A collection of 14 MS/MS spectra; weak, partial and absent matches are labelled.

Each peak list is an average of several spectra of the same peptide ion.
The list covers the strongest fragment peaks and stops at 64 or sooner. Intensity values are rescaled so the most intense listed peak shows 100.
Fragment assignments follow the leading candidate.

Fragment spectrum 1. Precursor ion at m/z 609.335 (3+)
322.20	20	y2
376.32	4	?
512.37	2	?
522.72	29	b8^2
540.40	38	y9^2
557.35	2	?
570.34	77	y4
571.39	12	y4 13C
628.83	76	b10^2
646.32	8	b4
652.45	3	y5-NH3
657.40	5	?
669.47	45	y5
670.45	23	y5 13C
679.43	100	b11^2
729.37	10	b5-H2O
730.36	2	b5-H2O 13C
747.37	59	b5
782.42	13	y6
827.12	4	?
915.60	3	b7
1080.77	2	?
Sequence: (+229.16)-DVTTTPAELVTFFR, secure, 99%
Mods: a TMT 6/10/11-plex tag on the N-terminus | Matched intensity: 96%

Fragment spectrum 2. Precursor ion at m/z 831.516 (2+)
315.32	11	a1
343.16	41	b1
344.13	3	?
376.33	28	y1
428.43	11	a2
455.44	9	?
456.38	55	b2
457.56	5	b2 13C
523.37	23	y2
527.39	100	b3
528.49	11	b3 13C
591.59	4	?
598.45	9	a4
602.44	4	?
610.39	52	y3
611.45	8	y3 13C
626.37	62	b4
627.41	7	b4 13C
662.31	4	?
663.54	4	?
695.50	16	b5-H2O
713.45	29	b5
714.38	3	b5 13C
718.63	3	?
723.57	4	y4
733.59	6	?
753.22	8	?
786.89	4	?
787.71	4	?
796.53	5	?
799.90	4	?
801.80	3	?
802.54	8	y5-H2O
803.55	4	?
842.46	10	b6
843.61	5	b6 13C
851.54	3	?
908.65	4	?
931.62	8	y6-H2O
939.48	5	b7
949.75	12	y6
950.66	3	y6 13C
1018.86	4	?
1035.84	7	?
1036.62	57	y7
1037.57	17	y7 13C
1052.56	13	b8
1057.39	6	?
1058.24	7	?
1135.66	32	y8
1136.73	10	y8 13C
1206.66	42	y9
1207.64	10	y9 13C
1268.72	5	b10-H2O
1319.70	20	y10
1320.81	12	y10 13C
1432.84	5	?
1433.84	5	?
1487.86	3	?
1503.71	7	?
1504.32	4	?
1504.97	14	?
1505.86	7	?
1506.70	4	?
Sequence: (+229.16)-LIAVSEPISFK(+229.16), secure, 99%
Mods: a TMT 6/10/11-plex tag on the N-terminus and a TMT 6/10/11-plex tag on K11 | Matched intensity: 83%

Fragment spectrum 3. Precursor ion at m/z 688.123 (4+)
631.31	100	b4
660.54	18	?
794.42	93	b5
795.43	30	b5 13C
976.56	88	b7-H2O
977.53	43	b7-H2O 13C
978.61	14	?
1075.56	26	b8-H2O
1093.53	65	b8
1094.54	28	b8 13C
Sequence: (+229.16)-SQADYISVPIEGPYK(+229.16)PAHYR, uncertain, 60%

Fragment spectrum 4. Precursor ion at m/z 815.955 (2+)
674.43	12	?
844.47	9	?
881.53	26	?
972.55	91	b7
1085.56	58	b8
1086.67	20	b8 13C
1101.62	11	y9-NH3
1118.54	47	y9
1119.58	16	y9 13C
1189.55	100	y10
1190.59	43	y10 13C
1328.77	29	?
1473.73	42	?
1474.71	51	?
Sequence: (+229.16)-VIAC(+57.02)IGELLEER, probable, 90%
Mods: a TMT 6/10/11-plex tag on the N-terminus and carbamidomethylation on C4 | Matched intensity: 69%

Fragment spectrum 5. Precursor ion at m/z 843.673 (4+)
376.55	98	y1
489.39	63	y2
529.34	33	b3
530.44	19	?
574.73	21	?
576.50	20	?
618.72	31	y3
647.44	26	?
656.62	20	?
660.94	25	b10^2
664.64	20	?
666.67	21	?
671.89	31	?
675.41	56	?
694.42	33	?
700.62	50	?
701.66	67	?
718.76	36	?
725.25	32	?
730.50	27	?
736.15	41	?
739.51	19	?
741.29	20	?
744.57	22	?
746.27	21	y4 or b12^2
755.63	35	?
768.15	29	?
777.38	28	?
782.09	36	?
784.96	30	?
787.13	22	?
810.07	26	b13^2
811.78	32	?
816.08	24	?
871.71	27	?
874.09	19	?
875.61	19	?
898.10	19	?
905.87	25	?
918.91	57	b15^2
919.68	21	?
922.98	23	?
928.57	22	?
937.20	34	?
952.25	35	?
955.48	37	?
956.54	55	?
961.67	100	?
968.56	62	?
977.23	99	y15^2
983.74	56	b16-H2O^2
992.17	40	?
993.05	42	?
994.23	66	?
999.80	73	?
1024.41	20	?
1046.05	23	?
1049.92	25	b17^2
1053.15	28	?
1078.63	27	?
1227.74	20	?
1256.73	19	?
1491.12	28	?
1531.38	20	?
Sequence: (+229.16)-GLEPSEFEDSVAQAFFDLENGNQELK(+229.16), probable, 90%
Mods: a TMT 6/10/11-plex tag on the N-terminus and a TMT 6/10/11-plex tag on K26 | Matched intensity: 24%

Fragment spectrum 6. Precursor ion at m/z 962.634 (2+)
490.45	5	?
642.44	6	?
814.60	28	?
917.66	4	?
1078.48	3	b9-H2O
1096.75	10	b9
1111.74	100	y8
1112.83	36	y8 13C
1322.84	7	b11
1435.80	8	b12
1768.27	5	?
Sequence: (+229.16)-SNIVGLPVSLLLLK(+229.16), probable, 90%
Mods: a TMT 6/10/11-plex tag on the N-terminus and a TMT 6/10/11-plex tag on K14 | Matched intensity: 77%

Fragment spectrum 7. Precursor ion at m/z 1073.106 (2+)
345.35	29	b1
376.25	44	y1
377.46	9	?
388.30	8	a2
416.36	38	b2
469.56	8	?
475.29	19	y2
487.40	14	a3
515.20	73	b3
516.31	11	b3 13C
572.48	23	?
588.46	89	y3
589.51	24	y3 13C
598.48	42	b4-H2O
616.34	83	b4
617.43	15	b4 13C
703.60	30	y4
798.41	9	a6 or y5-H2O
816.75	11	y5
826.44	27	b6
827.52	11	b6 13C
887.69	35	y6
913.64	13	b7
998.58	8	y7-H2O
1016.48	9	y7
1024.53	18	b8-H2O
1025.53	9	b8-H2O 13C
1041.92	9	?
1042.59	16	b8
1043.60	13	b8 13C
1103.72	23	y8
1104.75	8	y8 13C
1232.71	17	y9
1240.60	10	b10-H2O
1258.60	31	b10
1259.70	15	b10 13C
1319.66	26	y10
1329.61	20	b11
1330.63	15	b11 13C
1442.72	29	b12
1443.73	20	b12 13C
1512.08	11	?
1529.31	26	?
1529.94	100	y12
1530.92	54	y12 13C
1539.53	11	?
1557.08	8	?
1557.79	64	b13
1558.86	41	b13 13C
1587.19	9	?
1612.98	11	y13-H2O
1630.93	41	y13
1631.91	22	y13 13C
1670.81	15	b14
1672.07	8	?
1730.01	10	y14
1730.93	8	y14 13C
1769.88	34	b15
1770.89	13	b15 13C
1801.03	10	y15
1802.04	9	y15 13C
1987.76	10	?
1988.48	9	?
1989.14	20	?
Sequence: (+229.16)-DAVTPLSESEAIDLVK(+229.16), secure, 99%
Mods: a TMT 6/10/11-plex tag on the N-terminus and a TMT 6/10/11-plex tag on K16 | Matched intensity: 89%

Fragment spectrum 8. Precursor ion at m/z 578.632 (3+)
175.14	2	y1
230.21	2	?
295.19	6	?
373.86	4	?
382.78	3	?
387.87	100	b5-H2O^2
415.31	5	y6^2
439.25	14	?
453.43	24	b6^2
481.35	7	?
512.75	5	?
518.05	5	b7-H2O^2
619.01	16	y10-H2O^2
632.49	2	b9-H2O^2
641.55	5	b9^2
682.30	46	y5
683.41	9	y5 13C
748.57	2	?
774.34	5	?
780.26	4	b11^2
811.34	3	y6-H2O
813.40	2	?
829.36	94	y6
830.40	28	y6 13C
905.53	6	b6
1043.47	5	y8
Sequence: (+229.16)-HLPNTLFDNYDR, probable, 90%
Mods: a TMT 6/10/11-plex tag on the N-terminus | Matched intensity: 88%

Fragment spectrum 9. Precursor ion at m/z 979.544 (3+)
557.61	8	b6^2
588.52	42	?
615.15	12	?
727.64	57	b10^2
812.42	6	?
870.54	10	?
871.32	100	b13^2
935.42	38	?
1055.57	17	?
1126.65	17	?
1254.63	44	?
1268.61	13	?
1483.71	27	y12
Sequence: (+229.16)-K(+229.16)LDGQLGGLLSEAAAEEDFTGK(+229.16), uncertain, 60%

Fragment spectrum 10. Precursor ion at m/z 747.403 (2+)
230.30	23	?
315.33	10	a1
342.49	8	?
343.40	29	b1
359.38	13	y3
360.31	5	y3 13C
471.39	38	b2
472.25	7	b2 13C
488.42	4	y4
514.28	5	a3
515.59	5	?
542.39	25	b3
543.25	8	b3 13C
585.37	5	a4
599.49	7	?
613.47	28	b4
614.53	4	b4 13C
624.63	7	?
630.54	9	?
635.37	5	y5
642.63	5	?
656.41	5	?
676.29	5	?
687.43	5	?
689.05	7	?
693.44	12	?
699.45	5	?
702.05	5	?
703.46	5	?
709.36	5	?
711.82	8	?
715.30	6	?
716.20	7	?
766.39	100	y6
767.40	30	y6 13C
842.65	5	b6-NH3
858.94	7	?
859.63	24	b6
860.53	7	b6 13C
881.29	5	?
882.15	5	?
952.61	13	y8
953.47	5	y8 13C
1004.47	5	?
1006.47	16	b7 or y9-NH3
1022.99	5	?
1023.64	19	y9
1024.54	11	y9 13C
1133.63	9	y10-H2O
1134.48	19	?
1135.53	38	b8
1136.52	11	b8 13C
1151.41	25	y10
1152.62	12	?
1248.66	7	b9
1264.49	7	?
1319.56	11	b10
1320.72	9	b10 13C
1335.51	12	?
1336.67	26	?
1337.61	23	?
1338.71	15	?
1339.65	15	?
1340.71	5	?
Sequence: (+229.16)-LQAADMFELAR, secure, 99%
Mods: a TMT 6/10/11-plex tag on the N-terminus | Matched intensity: 64% | Protein's organism: Zea mays

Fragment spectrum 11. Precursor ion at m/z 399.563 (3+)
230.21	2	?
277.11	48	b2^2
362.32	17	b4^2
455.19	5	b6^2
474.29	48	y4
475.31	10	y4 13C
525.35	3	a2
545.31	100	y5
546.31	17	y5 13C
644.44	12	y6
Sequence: (+229.16)-WHVADALR, secure, 99%
Mods: a TMT 6/10/11-plex tag on the N-terminus | Matched intensity: 99%

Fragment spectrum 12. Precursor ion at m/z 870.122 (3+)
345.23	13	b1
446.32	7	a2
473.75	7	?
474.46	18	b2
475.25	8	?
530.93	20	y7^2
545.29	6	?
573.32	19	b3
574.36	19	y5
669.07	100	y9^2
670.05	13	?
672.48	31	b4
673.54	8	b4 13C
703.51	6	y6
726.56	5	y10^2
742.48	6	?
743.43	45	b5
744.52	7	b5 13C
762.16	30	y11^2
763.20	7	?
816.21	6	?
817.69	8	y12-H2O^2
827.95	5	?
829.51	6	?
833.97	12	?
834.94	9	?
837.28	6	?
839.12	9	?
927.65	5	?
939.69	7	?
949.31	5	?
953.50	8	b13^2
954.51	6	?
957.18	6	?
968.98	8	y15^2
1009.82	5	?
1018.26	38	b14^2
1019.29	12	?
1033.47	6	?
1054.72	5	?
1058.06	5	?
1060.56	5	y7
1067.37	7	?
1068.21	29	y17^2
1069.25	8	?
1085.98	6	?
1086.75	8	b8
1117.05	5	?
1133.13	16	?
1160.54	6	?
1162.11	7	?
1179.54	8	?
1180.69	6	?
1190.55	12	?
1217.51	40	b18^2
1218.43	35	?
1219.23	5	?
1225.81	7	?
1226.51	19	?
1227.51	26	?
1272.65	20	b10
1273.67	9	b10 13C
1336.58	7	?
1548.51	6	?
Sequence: (+229.16)-DEVVALTEADFEK(+229.16)EVGQDR, secure, 99%
Mods: a TMT 6/10/11-plex tag on the N-terminus and a TMT 6/10/11-plex tag on K13 | Matched intensity: 59%

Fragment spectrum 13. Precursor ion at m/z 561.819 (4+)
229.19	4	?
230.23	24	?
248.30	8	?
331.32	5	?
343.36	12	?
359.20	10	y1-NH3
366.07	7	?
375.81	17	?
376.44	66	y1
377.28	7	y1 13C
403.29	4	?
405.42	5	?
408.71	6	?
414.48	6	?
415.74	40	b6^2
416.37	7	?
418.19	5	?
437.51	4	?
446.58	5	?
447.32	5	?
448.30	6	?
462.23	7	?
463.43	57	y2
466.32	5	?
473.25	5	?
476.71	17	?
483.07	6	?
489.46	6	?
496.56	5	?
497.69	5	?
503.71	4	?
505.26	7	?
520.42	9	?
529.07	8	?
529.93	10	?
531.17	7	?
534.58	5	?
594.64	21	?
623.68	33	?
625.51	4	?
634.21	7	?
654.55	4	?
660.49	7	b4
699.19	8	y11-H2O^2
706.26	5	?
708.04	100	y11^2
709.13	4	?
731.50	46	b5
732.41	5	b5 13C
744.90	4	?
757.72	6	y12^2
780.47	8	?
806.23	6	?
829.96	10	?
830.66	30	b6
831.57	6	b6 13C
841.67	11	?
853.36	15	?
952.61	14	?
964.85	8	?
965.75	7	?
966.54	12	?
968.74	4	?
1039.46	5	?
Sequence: (+229.16)-APDFAVPLEELEAAVSK(+229.16), probable, 90%
Mods: a TMT 6/10/11-plex tag on the N-terminus and a TMT 6/10/11-plex tag on K17 | Matched intensity: 48%

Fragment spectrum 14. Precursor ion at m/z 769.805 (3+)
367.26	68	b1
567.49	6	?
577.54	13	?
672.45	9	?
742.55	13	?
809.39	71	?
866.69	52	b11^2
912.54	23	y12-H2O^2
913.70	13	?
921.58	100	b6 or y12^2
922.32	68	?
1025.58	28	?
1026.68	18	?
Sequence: (+229.16)-HVVQDLK(+229.16)PDIQISK(+229.16), uncertain, 60%

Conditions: Sample organism: Zea mays. Method used for fragmentation: CID. Fragment tolerance: 0.5 m/z.